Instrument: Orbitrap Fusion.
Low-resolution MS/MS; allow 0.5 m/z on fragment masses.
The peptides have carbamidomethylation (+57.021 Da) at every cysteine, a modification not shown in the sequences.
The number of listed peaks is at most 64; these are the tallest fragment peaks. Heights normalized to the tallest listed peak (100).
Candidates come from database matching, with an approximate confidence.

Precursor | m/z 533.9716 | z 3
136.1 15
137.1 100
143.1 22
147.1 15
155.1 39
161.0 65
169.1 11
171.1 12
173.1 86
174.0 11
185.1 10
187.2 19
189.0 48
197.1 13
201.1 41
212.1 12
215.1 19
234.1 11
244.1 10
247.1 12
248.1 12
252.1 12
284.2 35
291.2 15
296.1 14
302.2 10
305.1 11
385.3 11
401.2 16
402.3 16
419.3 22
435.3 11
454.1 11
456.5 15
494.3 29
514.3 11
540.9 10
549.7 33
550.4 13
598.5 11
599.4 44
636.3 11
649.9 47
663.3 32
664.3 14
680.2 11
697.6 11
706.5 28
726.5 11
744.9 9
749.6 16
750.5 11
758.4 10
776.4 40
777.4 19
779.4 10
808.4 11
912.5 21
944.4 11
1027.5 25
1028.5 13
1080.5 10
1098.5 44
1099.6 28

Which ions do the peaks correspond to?
137.1 [y1-18] | 155.1 [y1] | 161.0 [a2] | 171.1 [b2-18] | 189.0 [b2] | 284.2 [b3-18] | 291.2 [y2] | 302.2 [b3] | 305.1 [y7(3+)] | 401.2 [y3-18] | 419.3 [y3] | 514.3 [y8(2+)] | 540.9 [y9-18(2+)] | 549.7 [y9(2+)] | 599.4 [y10(2+)] | 649.9 [y11(2+)] | 663.3 [y5] | 664.3 [y5 M+1] | 706.5 [y12(2+)] | 758.4 [y6-18] | 776.4 [y6] | 777.4 [y6 M+1] | 912.5 [y7] | 1027.5 [y8] | 1028.5 [y8 M+1] | 1098.5 [y9] | 1099.6 [y9 M+1]

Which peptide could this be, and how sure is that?
* TSLTVADK(+8)IEDQK(+8)K(+8) (confident, 99%)